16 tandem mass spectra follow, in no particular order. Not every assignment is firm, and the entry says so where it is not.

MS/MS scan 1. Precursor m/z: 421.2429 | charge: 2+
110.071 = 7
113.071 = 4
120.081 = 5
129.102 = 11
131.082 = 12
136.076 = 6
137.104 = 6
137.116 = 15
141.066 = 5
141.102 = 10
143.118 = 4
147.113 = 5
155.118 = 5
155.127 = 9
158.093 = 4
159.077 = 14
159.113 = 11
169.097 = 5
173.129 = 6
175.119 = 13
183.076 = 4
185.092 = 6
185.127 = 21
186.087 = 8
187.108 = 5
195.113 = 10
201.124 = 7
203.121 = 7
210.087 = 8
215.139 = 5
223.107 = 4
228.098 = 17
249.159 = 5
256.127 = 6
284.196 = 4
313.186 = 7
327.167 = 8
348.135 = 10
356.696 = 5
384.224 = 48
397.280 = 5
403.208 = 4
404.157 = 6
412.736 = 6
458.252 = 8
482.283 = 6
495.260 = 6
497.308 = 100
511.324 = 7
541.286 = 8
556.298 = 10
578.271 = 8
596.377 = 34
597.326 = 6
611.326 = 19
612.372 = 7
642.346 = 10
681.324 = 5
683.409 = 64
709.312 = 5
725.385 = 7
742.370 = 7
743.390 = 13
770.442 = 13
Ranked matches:
#1 ASSVLAQR(+10): 99%
Intensity explained: 52%; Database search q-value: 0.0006; Protein match: Etoposide-induced protein 2.4 homolog (EI24, O14681)
Identified fragments: y1 at 185.127, y2 at 313.186, y3 at 384.224, y4 at 497.308, y4++ at 249.159, y5 at 596.377, y6 at 683.409, y7 at 770.442, b2 at 159.077, b2-H2O at 141.066, b3-H2O at 228.098, b4-H2O at 327.167, a2 at 131.082, internal SV-CO at 159.113, internal SV-H2O at 169.097, internal SV at 187.108, internal VLA at 284.196

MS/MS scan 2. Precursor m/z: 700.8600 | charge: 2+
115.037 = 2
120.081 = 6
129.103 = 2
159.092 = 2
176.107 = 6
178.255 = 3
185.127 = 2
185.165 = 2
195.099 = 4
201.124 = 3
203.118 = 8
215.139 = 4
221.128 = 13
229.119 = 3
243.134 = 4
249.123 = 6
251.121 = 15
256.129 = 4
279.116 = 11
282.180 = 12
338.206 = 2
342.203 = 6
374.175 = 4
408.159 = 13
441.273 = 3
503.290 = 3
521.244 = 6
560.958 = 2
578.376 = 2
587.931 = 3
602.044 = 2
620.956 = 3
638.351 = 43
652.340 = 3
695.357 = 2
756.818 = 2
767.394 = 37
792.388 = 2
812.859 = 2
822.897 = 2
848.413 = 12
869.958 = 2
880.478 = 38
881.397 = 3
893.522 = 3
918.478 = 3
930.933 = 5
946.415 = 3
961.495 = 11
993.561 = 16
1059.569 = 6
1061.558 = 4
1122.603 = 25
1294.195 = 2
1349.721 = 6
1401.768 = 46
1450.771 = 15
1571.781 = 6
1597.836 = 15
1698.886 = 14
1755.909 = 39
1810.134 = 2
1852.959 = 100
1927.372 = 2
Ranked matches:
#1 FMELLEPLNER(+10): 99%
Intensity explained: 34%; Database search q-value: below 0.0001; Protein match: Spectrin beta chain, non-erythrocytic 1 (SPTBN1, Q01082)
Identified fragments: y1 at 185.127, y5 at 638.351, y6 at 767.394, y7 at 880.478, y8 at 993.561, y9 at 1122.603, b2 at 279.116, b3 at 408.159, b4 at 521.244, a2 at 251.121, internal MEL at 374.175, imm F at 120.081

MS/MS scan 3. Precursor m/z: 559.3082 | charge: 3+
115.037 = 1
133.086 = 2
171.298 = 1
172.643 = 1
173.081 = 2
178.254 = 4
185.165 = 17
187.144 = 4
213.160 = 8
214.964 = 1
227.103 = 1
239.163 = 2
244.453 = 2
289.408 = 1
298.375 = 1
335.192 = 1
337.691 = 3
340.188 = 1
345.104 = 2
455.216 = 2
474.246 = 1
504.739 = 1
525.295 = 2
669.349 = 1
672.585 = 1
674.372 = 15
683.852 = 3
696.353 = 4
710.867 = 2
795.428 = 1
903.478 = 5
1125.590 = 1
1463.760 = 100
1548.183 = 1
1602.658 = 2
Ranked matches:
#1 LVPELDTIVPLESTK with a sodium ion in place of a proton (+21.982 Da) (unlocalised): 40%
Identified fragments: y3 at 335.192, y6 at 674.372, y6++ at 337.691, y12++ at 683.852, y13 at 1463.760, b2 at 213.160, b8 at 903.478, a2 at 185.165, internal PLE at 340.188

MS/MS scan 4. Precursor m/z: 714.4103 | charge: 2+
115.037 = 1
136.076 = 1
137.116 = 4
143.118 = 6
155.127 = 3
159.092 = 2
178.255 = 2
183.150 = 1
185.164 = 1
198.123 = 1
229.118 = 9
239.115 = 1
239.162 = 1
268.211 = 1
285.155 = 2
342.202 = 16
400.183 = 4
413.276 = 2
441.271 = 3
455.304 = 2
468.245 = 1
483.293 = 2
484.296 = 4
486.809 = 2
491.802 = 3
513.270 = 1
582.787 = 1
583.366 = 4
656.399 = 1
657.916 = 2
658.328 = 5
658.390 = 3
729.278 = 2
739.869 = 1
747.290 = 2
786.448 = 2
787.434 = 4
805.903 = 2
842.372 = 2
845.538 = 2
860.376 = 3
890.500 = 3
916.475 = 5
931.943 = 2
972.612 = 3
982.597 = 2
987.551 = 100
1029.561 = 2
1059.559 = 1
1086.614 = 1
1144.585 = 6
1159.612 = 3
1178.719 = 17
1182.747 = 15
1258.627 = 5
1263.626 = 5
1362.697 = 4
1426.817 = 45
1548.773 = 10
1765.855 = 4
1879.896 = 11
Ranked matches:
#1 VELVPPTPAEIPR(+10): 30%
Identified fragments: y8 at 890.500, y9 at 987.551, y10 at 1086.614, b2 at 229.118, b3 at 342.202, b4 at 441.271, a4 at 413.276

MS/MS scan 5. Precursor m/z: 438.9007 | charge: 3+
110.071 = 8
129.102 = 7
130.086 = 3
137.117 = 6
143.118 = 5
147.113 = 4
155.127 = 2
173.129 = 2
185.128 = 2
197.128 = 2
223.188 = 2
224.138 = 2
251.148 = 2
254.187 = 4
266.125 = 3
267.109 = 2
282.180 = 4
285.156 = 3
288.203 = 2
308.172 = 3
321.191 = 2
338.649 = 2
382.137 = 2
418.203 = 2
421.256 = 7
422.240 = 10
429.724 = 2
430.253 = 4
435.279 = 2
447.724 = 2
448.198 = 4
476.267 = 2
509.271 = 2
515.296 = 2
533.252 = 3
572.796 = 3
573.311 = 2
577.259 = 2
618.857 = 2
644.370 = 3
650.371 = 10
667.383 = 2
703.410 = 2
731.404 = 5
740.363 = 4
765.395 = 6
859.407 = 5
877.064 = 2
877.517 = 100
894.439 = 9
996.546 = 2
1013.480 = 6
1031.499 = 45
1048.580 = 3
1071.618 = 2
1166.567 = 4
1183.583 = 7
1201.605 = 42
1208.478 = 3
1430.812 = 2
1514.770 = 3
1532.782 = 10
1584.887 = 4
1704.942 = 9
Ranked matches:
#1 LGIHEDSQNR(+10)K(+8): 99%
Intensity explained: 38%; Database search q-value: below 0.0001; Protein match: Heat shock protein HSP 90-alpha (HSP90AA1, P07900)
Identified fragments: y1 at 155.127, y3 at 435.279, y5 at 650.371, y6 at 765.395, y7 at 894.439, y7++ at 447.724, y8 at 1031.499, y9++ at 572.796, y10 at 1201.605, b4 at 421.256, y1-H2O at 137.117, y8-H2O at 1013.480, a2 at 143.118, internal GIH at 308.172, internal HED at 382.137, imm H at 110.071

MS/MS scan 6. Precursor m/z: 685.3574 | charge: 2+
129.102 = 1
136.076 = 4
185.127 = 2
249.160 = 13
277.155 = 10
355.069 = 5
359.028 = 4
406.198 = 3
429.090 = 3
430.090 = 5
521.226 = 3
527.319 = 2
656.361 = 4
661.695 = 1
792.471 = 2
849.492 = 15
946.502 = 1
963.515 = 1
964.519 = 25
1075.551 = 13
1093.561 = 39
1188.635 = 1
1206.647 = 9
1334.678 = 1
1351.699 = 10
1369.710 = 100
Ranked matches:
#1 YIAK(+8)QESVEER(+10): 45%
Identified fragments: y1 at 185.127, y9 at 1093.561, y10 at 1206.647, b2 at 277.155, y9-H2O at 1075.551, y10-H2O at 1188.635, a2 at 249.160, precursor at 1369.710, imm Y at 136.076

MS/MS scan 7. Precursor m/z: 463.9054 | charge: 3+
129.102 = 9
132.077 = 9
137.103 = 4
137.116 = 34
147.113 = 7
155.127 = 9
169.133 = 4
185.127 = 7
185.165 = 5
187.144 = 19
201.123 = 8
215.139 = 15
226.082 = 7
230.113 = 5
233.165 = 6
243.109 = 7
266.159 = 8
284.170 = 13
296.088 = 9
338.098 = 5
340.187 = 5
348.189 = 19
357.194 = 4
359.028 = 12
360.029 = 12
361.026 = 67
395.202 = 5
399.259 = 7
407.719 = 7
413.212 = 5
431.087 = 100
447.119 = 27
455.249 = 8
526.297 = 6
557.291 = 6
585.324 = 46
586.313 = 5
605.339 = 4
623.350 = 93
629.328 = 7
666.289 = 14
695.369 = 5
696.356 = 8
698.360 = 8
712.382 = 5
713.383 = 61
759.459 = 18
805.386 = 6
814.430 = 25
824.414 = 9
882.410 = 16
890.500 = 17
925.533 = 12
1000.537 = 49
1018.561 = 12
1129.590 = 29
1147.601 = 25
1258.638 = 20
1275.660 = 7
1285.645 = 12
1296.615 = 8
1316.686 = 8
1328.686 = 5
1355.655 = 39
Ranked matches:
#1 NQEQMK(+8)PLEEK(+8): 99%
Intensity explained: 31%; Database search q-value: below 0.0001; Protein match: 26S proteasome regulatory subunit 4 (PSMC1, P62191)
Identified fragments: y1 at 155.127, y2 at 284.170, y3 at 413.212, y4 at 526.297, y5 at 623.350, y6 at 759.459, y7 at 890.500, y8 at 1018.561, y9 at 1147.601, y10 at 1275.660, b2 at 243.109, y1-H2O at 137.116, y2-H2O at 266.159, y3-H2O at 395.202, y5-H2O at 605.339, y9-H2O at 1129.590, y10-NH3 at 1258.638, y10-H2O++ at 629.328, b2-NH3 at 226.082, internal PLE at 340.187

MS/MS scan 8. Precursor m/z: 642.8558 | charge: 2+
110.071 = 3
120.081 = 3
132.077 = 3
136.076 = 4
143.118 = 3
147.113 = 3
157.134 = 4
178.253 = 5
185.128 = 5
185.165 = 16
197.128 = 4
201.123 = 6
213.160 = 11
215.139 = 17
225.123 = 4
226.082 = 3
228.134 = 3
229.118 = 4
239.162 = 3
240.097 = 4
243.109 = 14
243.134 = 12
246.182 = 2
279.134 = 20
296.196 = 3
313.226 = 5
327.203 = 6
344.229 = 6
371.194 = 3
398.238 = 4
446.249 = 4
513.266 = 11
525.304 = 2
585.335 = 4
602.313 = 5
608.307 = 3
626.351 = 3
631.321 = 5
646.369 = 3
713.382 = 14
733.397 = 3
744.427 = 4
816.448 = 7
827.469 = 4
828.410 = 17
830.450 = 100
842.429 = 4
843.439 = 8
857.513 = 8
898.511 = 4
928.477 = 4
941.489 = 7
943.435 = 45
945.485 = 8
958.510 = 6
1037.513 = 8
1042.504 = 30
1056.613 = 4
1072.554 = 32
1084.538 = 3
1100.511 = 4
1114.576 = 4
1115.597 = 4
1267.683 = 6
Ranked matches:
#1 IVNQPSSLFGSK(+8): 99%
Intensity explained: 34%; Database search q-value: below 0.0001; Protein match: E3 ubiquitin-protein ligase HUWE1 (HUWE1, Q7Z6Z7)
Identified fragments: y4 at 446.249, y6 at 646.369, y7 at 733.397, y8 at 830.450, y9 at 958.510, y10 at 1072.554, b2 at 213.160, b3 at 327.203, y9-NH3 at 941.489, a2 at 185.165, imm F at 120.081

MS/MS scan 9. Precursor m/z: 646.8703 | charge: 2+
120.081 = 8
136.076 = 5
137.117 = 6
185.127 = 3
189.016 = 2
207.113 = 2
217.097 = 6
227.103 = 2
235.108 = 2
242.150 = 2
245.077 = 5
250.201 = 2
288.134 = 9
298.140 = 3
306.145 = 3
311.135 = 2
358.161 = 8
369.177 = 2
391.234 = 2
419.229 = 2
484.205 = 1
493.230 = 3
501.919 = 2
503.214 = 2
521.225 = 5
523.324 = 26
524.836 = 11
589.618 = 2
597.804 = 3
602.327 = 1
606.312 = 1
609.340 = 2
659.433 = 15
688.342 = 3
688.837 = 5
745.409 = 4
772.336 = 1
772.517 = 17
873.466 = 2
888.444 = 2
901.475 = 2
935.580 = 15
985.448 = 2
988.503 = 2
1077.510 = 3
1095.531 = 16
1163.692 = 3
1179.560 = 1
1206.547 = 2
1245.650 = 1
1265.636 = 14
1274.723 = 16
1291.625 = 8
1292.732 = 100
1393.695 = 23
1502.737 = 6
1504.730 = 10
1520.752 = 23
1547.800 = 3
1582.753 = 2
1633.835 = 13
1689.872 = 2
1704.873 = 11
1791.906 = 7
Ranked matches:
#1 EDLYLK(+8)PIQR(+10): 99%
Intensity explained: 46%; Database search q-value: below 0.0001; Protein match: Elongation factor 2 (EEF2, P13639)
Identified fragments: y1 at 185.127, y4 at 523.324, y5 at 659.433, y6 at 772.517, y7 at 935.580, y8++ at 524.836, y9 at 1163.692, b2 at 245.077, b3 at 358.161, b4 at 521.225, b4-H2O at 503.214, a4 at 493.230, precursor at 1292.732, imm Y at 136.076

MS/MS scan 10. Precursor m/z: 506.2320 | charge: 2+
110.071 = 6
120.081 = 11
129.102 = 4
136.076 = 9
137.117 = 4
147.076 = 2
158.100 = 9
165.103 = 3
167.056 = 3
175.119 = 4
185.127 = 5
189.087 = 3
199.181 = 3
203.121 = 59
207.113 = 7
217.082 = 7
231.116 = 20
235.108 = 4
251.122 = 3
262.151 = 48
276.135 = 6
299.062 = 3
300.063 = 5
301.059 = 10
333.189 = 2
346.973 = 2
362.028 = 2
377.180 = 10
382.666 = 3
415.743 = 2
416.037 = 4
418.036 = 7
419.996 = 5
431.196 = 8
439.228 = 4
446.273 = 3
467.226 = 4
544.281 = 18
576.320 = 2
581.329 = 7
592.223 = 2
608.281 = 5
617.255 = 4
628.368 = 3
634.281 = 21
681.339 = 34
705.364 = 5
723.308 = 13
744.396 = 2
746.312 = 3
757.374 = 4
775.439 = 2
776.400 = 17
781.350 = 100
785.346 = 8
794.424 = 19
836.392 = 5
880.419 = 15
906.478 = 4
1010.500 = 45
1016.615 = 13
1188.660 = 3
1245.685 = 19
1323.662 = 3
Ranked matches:
#1 MVFQEN(deam)SR: 99%
Intensity explained: 45%; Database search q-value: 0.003; Protein match: Tyrosine-protein phosphatase non-receptor type 11 (PTPN11, Q06124)
Identified fragments: y1 at 175.119, y2 at 262.151, y3 at 377.180, y5 at 634.281, y6 at 781.350, y7 at 880.419, b2 at 231.116, y5-NH3 at 617.255, y6-NH3++ at 382.666, a2 at 203.121, internal FQ at 276.135, imm F at 120.081

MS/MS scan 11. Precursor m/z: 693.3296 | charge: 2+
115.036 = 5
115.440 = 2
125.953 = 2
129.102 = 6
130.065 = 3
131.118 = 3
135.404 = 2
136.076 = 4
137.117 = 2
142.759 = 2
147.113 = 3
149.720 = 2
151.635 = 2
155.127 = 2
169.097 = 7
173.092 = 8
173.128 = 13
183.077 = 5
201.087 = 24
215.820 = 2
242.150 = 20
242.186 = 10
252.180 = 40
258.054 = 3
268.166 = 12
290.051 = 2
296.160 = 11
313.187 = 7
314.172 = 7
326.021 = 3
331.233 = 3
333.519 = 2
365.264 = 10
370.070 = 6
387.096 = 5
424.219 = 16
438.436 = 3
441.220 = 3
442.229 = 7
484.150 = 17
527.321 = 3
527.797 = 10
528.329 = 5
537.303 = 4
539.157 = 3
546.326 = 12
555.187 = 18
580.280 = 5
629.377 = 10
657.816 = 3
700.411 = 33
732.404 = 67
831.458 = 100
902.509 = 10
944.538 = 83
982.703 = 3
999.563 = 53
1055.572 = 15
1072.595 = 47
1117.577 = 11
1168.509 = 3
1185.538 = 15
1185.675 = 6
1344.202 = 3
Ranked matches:
#1 C(cam)N(-nh3)EPAVWSQLAK: 75%
Identified fragments: y1 at 147.113, y3 at 331.233, y5 at 546.326, y6 at 732.404, y8 at 902.509, y9 at 999.563, b2 at 258.054, b3 at 387.096, b4 at 484.150, b5 at 555.187, b10 at 1168.509, y1-H2O at 129.102, b3-NH3 at 370.070, internal PAV at 268.166, internal QLA at 313.187

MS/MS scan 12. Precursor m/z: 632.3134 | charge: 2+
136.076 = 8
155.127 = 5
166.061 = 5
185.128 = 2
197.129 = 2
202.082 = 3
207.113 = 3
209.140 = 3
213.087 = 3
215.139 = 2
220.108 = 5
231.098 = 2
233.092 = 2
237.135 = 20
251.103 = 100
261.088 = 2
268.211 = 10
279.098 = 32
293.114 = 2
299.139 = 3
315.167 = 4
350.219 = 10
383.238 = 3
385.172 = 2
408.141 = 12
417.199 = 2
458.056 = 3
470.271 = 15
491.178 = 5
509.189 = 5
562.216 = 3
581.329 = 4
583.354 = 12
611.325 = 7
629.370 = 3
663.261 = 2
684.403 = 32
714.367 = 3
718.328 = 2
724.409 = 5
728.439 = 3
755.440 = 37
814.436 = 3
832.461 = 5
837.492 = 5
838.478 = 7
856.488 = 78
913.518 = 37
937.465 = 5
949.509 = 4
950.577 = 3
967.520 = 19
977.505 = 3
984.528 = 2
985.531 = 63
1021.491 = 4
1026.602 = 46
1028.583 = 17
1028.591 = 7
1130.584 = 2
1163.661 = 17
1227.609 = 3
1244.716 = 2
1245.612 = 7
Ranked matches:
#1 DYETATLSDIK(+8): 99%
Intensity explained: 64%; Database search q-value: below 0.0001; Protein match: Alpha-actinin-4 (ACTN4, O43707)
Identified fragments: y1 at 155.127, y2 at 268.211, y3 at 383.238, y4 at 470.271, y5 at 583.354, y6 at 684.403, y7 at 755.440, y8 at 856.488, y9 at 985.531, b2 at 279.098, b3 at 408.141, b4 at 509.189, y8-H2O at 838.478, y9-H2O at 967.520, y10-H2O at 1130.584, b2-H2O at 261.088, b4-H2O at 491.178, b5-H2O at 562.216, b6-H2O at 663.261, a2 at 251.103, internal TL-H2O at 197.129, internal ET-H2O at 213.087, internal TL at 215.139, internal ET at 231.098, internal YE at 293.114, internal TLSD at 417.199, imm Y at 136.076

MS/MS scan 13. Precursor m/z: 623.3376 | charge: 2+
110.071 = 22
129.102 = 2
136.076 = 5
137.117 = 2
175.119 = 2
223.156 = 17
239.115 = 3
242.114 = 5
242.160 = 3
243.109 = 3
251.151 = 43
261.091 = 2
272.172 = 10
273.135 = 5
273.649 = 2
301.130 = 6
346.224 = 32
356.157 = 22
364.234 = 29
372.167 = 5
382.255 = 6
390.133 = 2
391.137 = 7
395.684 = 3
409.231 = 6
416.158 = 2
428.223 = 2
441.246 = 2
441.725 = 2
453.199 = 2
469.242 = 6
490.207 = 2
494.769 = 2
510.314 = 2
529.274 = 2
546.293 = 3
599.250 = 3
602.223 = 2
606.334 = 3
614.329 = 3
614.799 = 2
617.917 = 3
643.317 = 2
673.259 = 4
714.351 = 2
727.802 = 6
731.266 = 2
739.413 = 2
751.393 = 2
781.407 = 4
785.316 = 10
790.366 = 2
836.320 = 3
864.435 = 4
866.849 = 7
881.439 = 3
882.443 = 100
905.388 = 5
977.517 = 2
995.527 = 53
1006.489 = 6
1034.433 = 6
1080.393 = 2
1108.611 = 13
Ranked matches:
#1 HLIPAANTGESK(+8): 99%
Intensity explained: 64%; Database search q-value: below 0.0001; Protein match: 14-3-3 protein epsilon (YWHAE, P62258)
Identified fragments: y2 at 242.160, y4 at 428.223, y5 at 529.274, y6 at 643.317, y7 at 714.351, y9 at 882.443, y9++ at 441.725, y10 at 995.527, y11 at 1108.611, b2 at 251.151, b3 at 364.234, y1-H2O at 137.117, y9-H2O at 864.435, y10-H2O at 977.517, y11-NH3++ at 546.293, b3-H2O at 346.224, a2 at 223.156, precursor-H2O++ at 614.329, imm H at 110.071

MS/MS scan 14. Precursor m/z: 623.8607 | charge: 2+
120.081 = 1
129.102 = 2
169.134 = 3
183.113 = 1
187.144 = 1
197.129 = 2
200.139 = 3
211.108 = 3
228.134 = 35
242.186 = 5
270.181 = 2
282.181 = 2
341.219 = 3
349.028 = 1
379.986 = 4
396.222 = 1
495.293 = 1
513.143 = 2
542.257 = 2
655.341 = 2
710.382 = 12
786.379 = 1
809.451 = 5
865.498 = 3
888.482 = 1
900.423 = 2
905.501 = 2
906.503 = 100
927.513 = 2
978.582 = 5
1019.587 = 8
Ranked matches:
#1 LNIPVSQVNPR(+10): 99%
Intensity explained: 82%; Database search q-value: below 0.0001
Identified fragments: y2 at 282.181, y3 at 396.222, y4 at 495.293, y6 at 710.382, y7 at 809.451, y8 at 906.503, y9 at 1019.587, b2 at 228.134, b3 at 341.219, b2-NH3 at 211.108, a2 at 200.139, internal PV-CO at 169.134, internal PV at 197.129

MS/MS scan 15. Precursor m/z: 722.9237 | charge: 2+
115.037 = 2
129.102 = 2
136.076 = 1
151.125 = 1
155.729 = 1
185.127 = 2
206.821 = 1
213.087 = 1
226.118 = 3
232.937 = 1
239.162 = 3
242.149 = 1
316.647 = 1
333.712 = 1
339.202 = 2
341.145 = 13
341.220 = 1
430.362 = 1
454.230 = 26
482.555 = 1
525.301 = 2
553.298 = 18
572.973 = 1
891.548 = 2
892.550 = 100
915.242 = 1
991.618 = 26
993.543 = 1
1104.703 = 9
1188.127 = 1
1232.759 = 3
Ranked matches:
#1 DPQLVPILIEAAR(+10): 90%
Intensity explained: 89%; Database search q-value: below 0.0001; Protein match: Sterol-4-alpha-carboxylate 3-dehydrogenase, decarboxylating (NSDHL, Q15738)
Identified fragments: y1 at 185.127, y8 at 892.550, y9 at 991.618, y10 at 1104.703, y11 at 1232.759, b2 at 213.087, b3 at 341.145, b4 at 454.230, b5 at 553.298, a5 at 525.301, internal PQ at 226.118, internal QL at 242.149, internal PQL at 339.202, internal QLV at 341.220

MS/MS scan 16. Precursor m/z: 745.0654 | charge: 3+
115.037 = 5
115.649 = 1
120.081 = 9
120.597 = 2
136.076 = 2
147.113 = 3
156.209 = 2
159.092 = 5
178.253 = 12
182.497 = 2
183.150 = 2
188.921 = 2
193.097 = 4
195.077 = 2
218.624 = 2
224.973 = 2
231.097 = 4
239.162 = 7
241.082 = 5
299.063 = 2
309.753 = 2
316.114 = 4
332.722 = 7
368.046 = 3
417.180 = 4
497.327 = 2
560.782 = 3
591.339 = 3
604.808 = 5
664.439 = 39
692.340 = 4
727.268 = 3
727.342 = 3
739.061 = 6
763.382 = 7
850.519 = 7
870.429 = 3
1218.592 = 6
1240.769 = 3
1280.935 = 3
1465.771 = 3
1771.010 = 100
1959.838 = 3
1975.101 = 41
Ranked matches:
#1 EEGFPIR(+10)PHYFWPLLVGR(+10): 90%
Intensity explained: 70%; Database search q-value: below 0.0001; Protein match: Leucine-rich PPR motif-containing protein, mitochondrial (LRPPRC, P42704)
Identified fragments: y6 at 664.439, y6++ at 332.722, y7 at 850.519, y14 at 1771.010, y16 at 1975.101, b3 at 316.114, b11++ at 692.340, b2-H2O at 241.082, b10-H2O at 1218.592, a2 at 231.097, precursor-H2O+++ at 739.061, imm F at 120.081, imm Y at 136.076, imm W at 159.092

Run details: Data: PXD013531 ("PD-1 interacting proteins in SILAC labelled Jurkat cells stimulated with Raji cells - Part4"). Taxonomy: Homo sapiens. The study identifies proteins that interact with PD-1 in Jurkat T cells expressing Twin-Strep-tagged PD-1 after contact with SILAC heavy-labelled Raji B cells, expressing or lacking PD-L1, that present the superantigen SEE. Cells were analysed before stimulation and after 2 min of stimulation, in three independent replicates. The peptides result from digestion with trypsin. The mass spectrometer used for acquisition was Orbitrap Fusion Lumos. Fragment m/z values are singly charged equivalents where a charge could be assigned, and as recorded otherwise.